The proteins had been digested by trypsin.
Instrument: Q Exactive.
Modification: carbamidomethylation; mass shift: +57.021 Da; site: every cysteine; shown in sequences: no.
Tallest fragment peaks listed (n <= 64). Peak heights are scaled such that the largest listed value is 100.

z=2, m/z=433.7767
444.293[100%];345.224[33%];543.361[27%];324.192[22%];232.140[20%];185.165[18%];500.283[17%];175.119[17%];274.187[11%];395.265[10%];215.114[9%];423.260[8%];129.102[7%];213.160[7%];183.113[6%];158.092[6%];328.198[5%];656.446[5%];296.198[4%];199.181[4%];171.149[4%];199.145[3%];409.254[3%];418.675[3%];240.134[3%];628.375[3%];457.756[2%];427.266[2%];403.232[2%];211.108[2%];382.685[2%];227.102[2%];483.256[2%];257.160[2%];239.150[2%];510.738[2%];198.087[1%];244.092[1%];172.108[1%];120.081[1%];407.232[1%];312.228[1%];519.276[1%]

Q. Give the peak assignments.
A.
* 175.119 = y1
* 232.140 = y2
* 345.224 = y3
* 444.293 = y4
* 543.361 = y5
* 656.446 = y6
* 211.108 = b2
* 324.192 = b3
* 423.260 = b4
* 158.092 = y1-NH3
* 215.114 = y2-NH3
* 328.198 = y3-NH3
* 427.266 = y4-NH3
* 183.113 = a2
* 296.198 = a3
* 395.265 = a4
* 171.149 = int(VV-CO)
* 185.165 = int(VL-CO)
* 199.145 = int(VV)
* 213.160 = int(VL)
* 312.228 = int(VLV)

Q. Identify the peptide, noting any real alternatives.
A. [-17.0265]-QVLVVIGR (99%)

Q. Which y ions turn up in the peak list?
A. y1, y2, y3, y4, y5 and y6.